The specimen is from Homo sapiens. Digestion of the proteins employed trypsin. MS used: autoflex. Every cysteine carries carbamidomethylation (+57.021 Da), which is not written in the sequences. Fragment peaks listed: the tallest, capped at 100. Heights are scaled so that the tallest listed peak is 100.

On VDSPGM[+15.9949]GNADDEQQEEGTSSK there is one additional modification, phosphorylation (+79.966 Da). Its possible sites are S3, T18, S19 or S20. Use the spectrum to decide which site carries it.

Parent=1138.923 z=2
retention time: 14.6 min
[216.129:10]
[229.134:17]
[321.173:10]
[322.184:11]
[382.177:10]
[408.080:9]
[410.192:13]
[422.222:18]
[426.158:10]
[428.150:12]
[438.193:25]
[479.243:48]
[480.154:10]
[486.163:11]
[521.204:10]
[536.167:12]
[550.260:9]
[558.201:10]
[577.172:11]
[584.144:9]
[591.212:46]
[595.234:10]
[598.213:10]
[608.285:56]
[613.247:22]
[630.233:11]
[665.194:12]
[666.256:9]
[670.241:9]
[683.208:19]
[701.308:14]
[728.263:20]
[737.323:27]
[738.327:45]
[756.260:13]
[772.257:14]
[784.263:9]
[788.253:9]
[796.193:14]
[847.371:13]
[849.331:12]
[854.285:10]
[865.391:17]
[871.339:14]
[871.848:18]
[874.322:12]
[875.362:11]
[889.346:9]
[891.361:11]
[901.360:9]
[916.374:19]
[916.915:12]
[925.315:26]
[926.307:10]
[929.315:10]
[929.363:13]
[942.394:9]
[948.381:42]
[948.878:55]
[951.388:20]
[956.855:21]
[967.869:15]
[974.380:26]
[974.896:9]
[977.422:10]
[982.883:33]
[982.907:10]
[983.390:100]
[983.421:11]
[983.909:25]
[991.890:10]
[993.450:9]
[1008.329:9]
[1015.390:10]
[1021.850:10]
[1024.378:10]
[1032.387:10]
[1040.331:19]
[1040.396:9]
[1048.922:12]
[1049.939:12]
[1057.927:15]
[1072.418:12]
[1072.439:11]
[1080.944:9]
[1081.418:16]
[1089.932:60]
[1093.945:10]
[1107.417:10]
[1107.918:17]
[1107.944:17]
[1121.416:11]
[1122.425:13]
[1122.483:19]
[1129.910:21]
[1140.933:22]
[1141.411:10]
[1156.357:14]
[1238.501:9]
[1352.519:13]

The ions y5 at 479.243, y6 at 608.285 and y18++ at 948.381 fit S3 and not T18. Compatible with y5 at 479.243, y6 at 608.285 and y18++ at 948.381: S3. Not compatible: S19. y5 at 479.243, y6 at 608.285 and y18++ at 948.381 will fit S3 but will not fit S20. The modified site is S3, giving VDS[+79.9663]PGM[+15.9949]GNADDEQQEEGTSSK.

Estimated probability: 99%
Annotated peaks:
ion	m/z
y2-H2O	216.129
y3	321.173
y4	422.222
b5-H3PO4	438.193
y5	479.243
b5	536.167
y6	608.285
b6-H2O	665.194
b6	683.208
y7	737.323
y8-H2O	847.371
b8	854.285
y8	865.391
y16++	871.339
y16++ 13C	871.848
y18-CH4SO++	916.374
b9	925.315
y18++	948.381
y18++ 13C	948.878
y19-H3PO4++	982.883
y9	993.450
b10	1040.331
y20-H3PO4++	1040.396
precursor-H3PO4++	1089.932
y10	1122.483
precursor-H2O++	1129.910
y12	1352.519